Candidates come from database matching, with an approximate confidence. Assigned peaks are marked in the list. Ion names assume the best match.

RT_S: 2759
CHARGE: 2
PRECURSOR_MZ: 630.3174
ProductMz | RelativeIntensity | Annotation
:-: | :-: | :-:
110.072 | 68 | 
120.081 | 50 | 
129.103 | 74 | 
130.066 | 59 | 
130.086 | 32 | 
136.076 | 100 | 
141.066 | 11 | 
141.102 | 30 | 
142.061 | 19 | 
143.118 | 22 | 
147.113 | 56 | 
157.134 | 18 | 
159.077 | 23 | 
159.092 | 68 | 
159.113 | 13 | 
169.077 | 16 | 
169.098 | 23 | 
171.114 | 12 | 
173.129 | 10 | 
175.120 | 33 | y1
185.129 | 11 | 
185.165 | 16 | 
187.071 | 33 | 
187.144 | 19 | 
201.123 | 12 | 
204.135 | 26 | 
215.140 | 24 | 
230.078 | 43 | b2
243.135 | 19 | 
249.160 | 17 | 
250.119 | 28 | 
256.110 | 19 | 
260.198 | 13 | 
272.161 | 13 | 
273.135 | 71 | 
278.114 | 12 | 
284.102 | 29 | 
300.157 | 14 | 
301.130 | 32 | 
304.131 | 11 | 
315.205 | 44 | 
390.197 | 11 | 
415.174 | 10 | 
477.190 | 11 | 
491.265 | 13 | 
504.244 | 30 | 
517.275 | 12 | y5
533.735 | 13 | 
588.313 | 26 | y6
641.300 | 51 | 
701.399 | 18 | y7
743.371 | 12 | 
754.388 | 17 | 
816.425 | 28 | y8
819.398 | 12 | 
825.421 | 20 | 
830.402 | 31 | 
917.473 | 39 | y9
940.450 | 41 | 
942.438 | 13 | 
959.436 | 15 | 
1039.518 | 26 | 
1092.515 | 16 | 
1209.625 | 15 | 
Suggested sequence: DNLTDLAAEAAR (90%)
Chemical formula: C51H86N16O21; Precursor mass error: +3.9 ppm; Backbone bonds with an ion: 7 of 11; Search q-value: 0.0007
Apparently also in the isolation window: NWNYTGLVDAIHNGEGK (3+, m/z 629.97): y1 147.113, y2 204.135, b2 301.130, y4 390.197, b3 415.174, y5 504.244, y6 641.300, y7 754.388, y8 825.421, y9 940.450, y10 1039.518, y12 1209.625

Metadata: The protease used was trypsin. Fragmentation = HCD.